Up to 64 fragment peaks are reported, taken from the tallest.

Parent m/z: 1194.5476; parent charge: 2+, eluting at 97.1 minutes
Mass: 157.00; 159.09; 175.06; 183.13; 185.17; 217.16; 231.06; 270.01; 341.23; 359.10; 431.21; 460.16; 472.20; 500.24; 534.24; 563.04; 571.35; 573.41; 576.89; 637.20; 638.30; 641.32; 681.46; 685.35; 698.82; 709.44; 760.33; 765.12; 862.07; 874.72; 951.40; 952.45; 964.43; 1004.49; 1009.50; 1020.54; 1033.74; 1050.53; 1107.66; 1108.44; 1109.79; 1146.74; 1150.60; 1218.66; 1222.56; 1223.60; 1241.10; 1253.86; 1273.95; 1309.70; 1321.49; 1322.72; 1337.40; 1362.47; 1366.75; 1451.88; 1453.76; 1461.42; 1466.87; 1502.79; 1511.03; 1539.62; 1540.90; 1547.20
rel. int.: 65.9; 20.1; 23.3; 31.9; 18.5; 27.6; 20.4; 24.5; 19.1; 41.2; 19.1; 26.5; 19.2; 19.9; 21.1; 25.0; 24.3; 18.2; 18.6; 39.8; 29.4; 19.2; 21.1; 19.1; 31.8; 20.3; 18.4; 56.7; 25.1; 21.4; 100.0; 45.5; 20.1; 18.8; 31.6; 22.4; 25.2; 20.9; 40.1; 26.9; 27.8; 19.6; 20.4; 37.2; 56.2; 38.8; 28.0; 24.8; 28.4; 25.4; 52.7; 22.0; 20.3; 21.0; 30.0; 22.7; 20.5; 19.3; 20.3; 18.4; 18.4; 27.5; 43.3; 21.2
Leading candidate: IMNLTEFSMVDGVWQGQSCSR - 0.99
Modifications: none; Molecular formula: C101H158N28O33S3; Calculated mass: 2387.0708 Da; Mass error: +4.1 ppm; Share of listed intensity explained: 41%; Cleavages seen: 11 of 20; Protein match: A-kinase anchor protein SPHKAP (Sphkap, Q6NSW3); Taxon: Mus musculus; Residues whose order the peaks leave open: I1-N3, E6-F7, S8-M9, G12-V13, G16-S20
Fragment annotation:
ion	m/z
y1-18	157.00
immonium W	159.09
y1	175.06
a2	217.16
b3-18	341.23
b3	359.10
b4	472.20
b5	573.41
y6	637.20
b6-17	685.35
y7	765.12
y8	951.40
y8 13C	952.45
y9 or b9-17	1050.53
y10	1107.66
y11	1222.56
y11 13C	1223.60
y12	1321.49
y14	1539.62

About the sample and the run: Sample species: Mus musculus. Sample conditions: strain: Swiss; material: brain synaptic membrane fraction; time: postnatal day 15. Cleaved with trypsin. Instrument: Orbitrap Fusion (fragmentation by HCD). Fragment tolerance: 0.5 m/z.